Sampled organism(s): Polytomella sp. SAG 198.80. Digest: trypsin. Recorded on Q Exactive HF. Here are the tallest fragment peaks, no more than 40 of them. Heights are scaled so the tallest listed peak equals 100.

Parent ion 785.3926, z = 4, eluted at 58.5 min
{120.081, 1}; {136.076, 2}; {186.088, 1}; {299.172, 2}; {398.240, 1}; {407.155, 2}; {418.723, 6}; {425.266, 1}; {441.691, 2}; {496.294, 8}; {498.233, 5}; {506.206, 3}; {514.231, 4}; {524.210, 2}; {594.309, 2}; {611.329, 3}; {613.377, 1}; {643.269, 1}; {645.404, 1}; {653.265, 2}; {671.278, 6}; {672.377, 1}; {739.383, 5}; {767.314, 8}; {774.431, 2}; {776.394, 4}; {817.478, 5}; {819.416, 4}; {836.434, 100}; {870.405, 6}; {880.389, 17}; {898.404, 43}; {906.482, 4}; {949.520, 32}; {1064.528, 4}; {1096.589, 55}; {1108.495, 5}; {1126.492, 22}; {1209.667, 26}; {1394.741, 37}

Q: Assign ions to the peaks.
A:
425.27 → y(3)
496.29 → y(4)
611.33 → y(5)
739.38 → y(6)
836.43 → y(7)
418.72 → y(7)^2
949.52 → y(8)
1096.59 → y(9)
1209.67 → y(10)
1394.74 → y(12)
524.21 → b(4)
671.28 → b(5)
898.40 → b(7)
498.23 → b(8)^2
1126.49 → b(9)
819.42 → y(7)-17
774.43 → y(14)-17^2
506.21 → b(4)-18
653.27 → b(5)-18
767.31 → b(6)-18
880.39 → b(7)-18
1108.50 → b(9)-18
870.41 → a(7)
186.09 → int. GQ
299.17 → int. GQL
398.24 → int. VGQL
407.16 → int. GDYA
514.23 → int. PMLGD
120.08 → immonium F
136.08 → immonium Y

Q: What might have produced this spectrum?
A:
1) EEQHFNLPMLGDYAVGQLFLPQDAHLR - 99%

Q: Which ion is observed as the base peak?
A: m/z 836.434 is assigned as y(7), that is, the last 7 residues (PQDAHLR), charge 1+.